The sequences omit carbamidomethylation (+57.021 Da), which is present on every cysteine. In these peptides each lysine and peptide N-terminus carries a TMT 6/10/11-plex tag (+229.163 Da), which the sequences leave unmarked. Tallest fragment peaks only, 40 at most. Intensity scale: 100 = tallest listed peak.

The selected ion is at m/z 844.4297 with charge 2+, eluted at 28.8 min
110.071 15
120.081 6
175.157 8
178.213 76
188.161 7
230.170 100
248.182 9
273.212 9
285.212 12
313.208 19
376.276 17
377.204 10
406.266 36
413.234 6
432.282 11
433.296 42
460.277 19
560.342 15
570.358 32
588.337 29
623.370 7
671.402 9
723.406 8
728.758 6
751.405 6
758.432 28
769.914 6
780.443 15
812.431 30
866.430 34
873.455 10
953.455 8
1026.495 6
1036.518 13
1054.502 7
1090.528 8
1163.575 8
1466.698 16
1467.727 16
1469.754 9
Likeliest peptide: M(ox)FQYDSTHGK
Probability correct: 0.99
Other contenders: none found
PTMs: oxidation on M1
Monoisotopic mass: 1686.8441 Da
Share of listed intensity explained: 47%
Bond coverage: 8 of 9
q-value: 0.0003
Observed mass: 1686.845 Da
Order taken from the database: F2-Q3
Annotation: immonium H (110.071); immonium F (120.081); intact tag (230.170); y1 (376.276); b1 (377.204); y2 (433.296); b2-64 (460.277); y3 (570.358); y4 (671.402); y5 (758.432); precursor-64(2+) (812.431); y6 (873.455); b6-64 (953.455); y7 (1036.518); b7-64 (1054.502)

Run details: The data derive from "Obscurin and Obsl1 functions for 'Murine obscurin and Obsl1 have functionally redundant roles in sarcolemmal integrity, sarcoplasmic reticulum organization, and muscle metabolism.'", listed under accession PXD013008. Taxonomy: Mus musculus. Experimental condition: run type: fraction series; material: soleus muscle. Proteins were digested with trypsin. Recorded with HCD fragmentation (instrument: LTQ Orbitrap Elite).